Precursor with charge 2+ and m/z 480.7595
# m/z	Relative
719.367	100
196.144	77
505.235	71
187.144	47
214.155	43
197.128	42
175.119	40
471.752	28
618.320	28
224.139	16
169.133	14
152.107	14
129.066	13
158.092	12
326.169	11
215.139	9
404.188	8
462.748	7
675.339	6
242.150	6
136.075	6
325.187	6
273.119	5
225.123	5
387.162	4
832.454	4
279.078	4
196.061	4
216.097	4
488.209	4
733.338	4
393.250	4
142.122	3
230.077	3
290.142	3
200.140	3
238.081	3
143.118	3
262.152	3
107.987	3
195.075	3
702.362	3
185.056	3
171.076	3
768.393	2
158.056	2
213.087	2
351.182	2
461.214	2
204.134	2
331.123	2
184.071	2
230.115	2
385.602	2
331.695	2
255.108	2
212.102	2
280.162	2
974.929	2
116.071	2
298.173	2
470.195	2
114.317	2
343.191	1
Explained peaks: 175.119 y1 +R | 290.142 y2 +D | 404.188 y3 +N | 505.235 y4 +T | 618.320 y5 +I | 719.367 y6 +T | 832.454 y7 +I | 242.150 b2 +QI | 158.092 y1-NH3 | 273.119 y2-NH3 | 387.162 y3-NH3 | 488.209 y4-NH3 | 351.182 y6-H2O^2 | 224.139 b2-H2O | 225.123 b2-NH3 | 325.187 b3-H2O | 326.169 b3-NH3 | 768.393 b7-H2O | 214.155 a2 | 471.752 precursor-H2O^2 | 187.144 int(IT-CO) | 197.128 int(IT-H2O) | 215.139 int(IT) | 216.097 int(TN) | 230.077 int(ND) | 331.123 int(TND)
Possible identities:
- QITITNDR	0.99
Modifications: none
Chemical formula: C39H69N13O15
Calculated mass: 959.5036 Da
Precursor error: +0.9 ppm
Intensity explained: 71%
Backbone bonds with an ion: 7 of 7
From protein: Heat shock 70kDa protein 1/8 (MGAL_10B055888, A0A8B6EDN1)
Taxon: Mytilus galloprovincialis
Order not shown by the fragments: none

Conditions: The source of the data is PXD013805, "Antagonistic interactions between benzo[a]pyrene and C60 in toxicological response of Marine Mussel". Organism(s): Mytilus galloprovincialis. The peptides result from digestion with trypsin. Instrument for these spectra: LTQ Orbitrap Velos.